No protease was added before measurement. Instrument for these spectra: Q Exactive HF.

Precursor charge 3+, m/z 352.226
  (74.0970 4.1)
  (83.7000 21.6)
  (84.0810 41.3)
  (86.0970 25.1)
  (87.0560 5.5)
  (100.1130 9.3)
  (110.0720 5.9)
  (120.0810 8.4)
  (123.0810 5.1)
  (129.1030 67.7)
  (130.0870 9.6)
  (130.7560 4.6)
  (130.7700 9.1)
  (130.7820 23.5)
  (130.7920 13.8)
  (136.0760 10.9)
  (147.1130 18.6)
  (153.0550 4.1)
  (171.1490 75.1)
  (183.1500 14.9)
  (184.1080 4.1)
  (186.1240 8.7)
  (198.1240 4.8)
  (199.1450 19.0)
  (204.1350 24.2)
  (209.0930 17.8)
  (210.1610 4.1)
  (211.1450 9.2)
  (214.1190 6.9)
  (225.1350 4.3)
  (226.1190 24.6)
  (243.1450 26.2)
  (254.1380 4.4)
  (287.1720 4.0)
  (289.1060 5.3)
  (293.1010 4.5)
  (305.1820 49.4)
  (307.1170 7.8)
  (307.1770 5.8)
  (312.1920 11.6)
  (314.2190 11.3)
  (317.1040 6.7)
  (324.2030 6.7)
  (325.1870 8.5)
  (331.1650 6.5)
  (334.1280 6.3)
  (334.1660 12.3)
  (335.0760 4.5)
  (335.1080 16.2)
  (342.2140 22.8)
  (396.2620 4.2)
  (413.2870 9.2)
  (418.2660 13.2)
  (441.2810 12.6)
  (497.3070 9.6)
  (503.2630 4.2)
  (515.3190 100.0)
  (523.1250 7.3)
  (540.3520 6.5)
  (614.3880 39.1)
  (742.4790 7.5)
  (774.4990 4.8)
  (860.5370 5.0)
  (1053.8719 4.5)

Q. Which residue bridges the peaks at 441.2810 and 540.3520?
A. The residue mass of valine (V) is 99.0684, which matches the gap of 99.0710.

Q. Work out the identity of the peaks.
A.
mz,ion
147.1130,y1 +K
204.1350,y2 +G
305.1820,y3 +T
418.2660,y4 +L
515.3190,y5 +P
614.3880,y6 +V
742.4790,y7 +K
199.1450,b2 +VV
441.2810,b4 +NK
540.3520,b5 +V
129.1030,y1-H2O
130.0870,y1-NH3
186.1240,y2-H2O
287.1720,y3-H2O
497.3070,y5-H2O
171.1490,a2
413.2870,a4
183.1500,PL-CO internal
211.1450,PL internal
214.1190,VN internal
243.1450,NK internal
312.1920,PLT internal
342.2140,VNK internal
84.0810,imm K-NH3
86.0970,imm L/I
87.0560,imm N

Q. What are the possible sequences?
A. VVNKVPLTGK, 0.99

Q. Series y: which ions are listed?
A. y1, y2, y3, y4, y5, y6 and y7.

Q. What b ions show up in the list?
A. b2, b4 and b5.

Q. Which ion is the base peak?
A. The peak at m/z 515.3190 comes from y5, that is, the last 5 residues (PLTGK), charge 1+.

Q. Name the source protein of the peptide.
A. Transmembrane protein 263 (TMEM263, Q8WUH6), residues 101 to 110.